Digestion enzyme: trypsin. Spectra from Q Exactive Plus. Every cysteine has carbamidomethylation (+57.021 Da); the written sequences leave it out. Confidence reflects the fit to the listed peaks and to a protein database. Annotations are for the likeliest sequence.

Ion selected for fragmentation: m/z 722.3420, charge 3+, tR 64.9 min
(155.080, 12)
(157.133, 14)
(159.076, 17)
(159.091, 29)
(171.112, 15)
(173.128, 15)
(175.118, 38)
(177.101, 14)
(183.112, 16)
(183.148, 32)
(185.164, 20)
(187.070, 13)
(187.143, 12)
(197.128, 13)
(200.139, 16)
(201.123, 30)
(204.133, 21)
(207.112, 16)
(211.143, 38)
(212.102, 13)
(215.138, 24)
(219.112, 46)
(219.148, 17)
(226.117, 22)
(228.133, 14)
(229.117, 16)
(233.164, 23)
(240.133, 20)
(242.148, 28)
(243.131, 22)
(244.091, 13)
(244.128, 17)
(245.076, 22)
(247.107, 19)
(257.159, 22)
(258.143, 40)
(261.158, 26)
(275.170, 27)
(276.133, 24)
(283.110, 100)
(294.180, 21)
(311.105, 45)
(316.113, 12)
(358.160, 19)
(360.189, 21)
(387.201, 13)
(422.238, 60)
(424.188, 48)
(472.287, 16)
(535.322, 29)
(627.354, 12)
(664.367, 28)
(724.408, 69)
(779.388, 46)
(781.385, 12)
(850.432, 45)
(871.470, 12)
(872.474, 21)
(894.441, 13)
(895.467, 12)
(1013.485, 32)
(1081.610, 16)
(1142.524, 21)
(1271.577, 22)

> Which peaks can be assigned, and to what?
{"247.107": "b2-CH4SO", "257.159": "y2-H2O", "258.143": "y2-NH3", "275.170": "y2", "283.110": "a2", "311.105": "b2", "316.113": "internal-ADE", "358.160": "internal-VEE", "360.189": "b3-CH4SO", "422.238": "y3", "424.188": "b3", "535.322": "y4", "664.367": "y5", "779.388": "y6", "850.432": "y7", "894.441": "b7", "1013.485": "y8", "1142.524": "y9", "1271.577": "y10"}

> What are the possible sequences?
M[+15.9949]YIQDKVEEYADEIFQK - secure